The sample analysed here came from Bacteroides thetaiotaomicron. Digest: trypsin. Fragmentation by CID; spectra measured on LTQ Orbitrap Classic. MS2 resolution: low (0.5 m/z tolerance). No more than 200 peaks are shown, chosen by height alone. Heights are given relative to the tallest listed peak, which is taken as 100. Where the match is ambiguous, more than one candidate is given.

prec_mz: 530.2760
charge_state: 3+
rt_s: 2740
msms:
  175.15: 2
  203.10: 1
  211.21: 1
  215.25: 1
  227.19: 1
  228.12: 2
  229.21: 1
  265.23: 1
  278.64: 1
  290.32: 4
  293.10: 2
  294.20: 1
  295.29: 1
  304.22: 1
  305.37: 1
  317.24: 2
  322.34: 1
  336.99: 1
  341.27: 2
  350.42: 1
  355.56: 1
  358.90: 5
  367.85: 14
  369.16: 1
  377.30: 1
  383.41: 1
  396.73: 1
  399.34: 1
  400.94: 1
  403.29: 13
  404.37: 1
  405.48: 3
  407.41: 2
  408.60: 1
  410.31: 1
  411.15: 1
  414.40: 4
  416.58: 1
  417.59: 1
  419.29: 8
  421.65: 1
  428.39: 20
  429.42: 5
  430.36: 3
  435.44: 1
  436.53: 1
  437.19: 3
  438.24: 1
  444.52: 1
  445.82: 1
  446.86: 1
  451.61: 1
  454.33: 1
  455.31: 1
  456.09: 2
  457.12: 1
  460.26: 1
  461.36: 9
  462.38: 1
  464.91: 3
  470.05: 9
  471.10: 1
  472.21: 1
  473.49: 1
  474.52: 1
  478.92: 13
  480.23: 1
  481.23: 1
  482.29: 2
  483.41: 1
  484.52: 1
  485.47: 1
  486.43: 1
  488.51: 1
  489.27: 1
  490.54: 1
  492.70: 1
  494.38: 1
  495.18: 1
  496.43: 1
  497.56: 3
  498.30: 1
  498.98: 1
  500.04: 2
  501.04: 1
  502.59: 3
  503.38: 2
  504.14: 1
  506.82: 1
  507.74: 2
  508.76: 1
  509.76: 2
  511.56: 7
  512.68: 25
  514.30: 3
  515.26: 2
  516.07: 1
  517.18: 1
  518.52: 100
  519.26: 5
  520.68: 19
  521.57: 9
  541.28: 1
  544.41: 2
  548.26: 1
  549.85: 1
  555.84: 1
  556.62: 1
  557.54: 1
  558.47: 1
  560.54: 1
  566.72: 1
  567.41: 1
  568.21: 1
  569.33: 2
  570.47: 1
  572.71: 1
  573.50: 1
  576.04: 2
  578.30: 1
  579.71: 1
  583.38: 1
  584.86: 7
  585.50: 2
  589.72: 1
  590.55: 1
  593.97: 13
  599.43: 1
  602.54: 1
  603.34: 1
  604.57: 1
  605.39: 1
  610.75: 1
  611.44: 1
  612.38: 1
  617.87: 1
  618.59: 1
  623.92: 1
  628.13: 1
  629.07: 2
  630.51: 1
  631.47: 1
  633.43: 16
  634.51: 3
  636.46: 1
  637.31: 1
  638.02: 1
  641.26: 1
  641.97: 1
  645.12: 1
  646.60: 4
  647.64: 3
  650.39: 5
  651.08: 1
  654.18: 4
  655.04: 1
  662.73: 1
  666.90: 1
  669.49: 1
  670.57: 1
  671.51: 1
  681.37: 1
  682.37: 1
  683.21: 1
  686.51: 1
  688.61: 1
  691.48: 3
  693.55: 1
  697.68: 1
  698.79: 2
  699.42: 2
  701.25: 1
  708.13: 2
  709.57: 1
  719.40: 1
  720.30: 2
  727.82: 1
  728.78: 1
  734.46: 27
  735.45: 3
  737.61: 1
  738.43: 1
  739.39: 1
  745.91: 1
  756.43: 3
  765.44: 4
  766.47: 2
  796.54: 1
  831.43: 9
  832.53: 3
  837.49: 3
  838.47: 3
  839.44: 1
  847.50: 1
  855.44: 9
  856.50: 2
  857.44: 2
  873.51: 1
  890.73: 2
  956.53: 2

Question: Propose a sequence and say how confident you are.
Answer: QKVEVDGVTTELDR 0.99

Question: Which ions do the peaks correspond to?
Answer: y(1) at 175.15 | y(2) at 290.32 | y(5)++ at 317.24 | y(6)++ at 367.85 | y(3) at 403.29 | y(3) iso1 at 404.37 | b(8)++ at 428.39 | b(9)-H2O++ at 470.05 | b(9)++ at 478.92 | y(4)-H2O at 514.30 | b(10)-H2O++ or b(10)-NH3++ at 520.68 | b(11)++ at 593.97 | y(5) at 633.43 | y(5) iso1 at 634.51 | b(12)++ at 650.39 | b(6) at 699.42 | y(6) at 734.46 | y(6) iso1 at 735.45 | b(7) at 756.43 | b(8)-H2O at 837.49 | b(8)-NH3 at 838.47 | b(8)-NH3 iso1 at 839.44 | b(8) at 855.44 | b(8) iso1 at 856.50

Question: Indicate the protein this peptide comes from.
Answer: Outer membrane beta-barrel protein (DW011_20755, A0A173UHZ4), residues 110 to 123 (not unique: other genes encoding it, 1).

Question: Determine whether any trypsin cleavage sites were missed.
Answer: 1, on the C-terminal side of K2.

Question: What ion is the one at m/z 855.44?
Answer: The ion observed at m/z 855.44 is b(8). It represents the first 8 residues (QKVEVDGV), charge 1+.

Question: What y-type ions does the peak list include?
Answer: y1, y2, y3, y5 and y6.